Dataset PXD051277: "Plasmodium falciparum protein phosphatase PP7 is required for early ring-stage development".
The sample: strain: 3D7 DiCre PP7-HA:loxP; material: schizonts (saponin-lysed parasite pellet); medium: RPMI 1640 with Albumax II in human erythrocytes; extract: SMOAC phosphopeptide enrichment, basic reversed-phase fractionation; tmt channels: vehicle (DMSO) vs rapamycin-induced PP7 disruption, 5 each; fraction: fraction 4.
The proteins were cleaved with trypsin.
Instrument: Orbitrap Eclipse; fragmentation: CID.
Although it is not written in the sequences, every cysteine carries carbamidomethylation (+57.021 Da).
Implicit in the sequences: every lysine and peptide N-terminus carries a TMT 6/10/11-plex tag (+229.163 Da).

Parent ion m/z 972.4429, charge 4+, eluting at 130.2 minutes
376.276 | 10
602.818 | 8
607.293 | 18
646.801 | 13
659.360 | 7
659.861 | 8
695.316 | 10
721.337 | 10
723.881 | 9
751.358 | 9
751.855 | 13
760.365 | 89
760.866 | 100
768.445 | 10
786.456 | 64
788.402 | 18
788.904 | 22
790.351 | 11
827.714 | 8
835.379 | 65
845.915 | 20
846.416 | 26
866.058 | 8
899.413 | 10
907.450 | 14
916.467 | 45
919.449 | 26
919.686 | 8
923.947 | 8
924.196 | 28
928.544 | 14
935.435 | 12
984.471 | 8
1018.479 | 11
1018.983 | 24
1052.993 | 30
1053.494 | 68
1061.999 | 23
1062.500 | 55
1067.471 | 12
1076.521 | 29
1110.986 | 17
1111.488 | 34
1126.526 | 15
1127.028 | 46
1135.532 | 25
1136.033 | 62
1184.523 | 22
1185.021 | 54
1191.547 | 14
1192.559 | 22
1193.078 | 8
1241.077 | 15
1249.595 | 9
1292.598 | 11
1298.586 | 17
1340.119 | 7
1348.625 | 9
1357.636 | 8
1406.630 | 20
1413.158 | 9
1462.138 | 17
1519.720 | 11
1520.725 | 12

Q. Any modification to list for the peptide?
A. Yep: phosphorylation on S14.

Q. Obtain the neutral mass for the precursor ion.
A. With 1.00728 as the proton mass, (m/z − 1.00728) × 4 = 3885.742 Da.

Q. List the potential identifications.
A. DFDNNIQDTNLFSS[+79.9663]EFDEELNEYRHEK
Certainty: 95%

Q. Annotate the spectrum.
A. 376.276 -> y1, 602.818 -> y7++, 607.293 -> b3, 659.360 -> y8++, 659.861 -> y8++ isotope, 721.337 -> b4, 723.881 -> y9++, 788.402 -> y10++, 788.904 -> y10++ isotope, 827.714 -> y17+++, 835.379 -> b5, 845.915 -> y11++, 846.416 -> y11++ isotope, 899.413 -> y19+++, 919.449 -> y12++, 1018.479 -> y14-H3PO4++, 1018.983 -> y14-H3PO4++ isotope, 1061.999 -> y15-H3PO4++, 1062.500 -> y15-H3PO4++ isotope, 1067.471 -> y14++, 1076.521 -> b7, 1110.986 -> y15++, 1111.488 -> y15++ isotope, 1135.532 -> y16-H3PO4++, 1136.033 -> y16-H3PO4++ isotope, 1184.523 -> y16++, 1185.021 -> y16++ isotope, 1191.547 -> b8, 1292.598 -> b9, 1406.630 -> b10, 1519.720 -> b11, 1520.725 -> b11 isotope

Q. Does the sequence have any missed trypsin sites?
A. Yes, 1: after R24.